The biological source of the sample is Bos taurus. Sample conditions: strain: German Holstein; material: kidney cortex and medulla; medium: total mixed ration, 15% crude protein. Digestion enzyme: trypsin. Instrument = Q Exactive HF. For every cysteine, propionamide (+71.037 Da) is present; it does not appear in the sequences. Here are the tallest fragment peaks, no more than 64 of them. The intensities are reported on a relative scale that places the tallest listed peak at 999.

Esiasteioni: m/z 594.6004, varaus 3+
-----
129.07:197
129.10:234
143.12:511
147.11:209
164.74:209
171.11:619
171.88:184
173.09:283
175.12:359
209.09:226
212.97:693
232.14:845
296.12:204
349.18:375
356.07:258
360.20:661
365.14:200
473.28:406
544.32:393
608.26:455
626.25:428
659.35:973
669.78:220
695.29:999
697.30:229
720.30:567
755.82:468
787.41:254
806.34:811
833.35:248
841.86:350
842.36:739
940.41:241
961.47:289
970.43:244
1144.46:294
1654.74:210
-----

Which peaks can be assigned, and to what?
175.12 y1 | 349.18 y3 | 608.26 y6 | 695.29 y7 | 842.36 y8 | 970.43 y10 | 1144.46 y11 | 669.78 y13^2 | 720.30 y14^2 | 755.82 y15^2 | 806.34 y16^2 | 841.86 y17^2 | 171.11 b2 | 296.12 y6-17^2 | 833.35 y17-17^2 | 143.12 a2 | 129.07 GA internal | 173.09 AT internal

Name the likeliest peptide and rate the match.
VATATGHCGAFSGSDSSR, probability 0.99
Apparently also in the isolation window: EPSSQDALQGR, 2+, precursor 594.29. Ions: 232.14 y2 | 360.20 y3 | 473.28 y4 | 544.32 y5 | 659.35 y6 | 787.41 y7 | 961.47 y9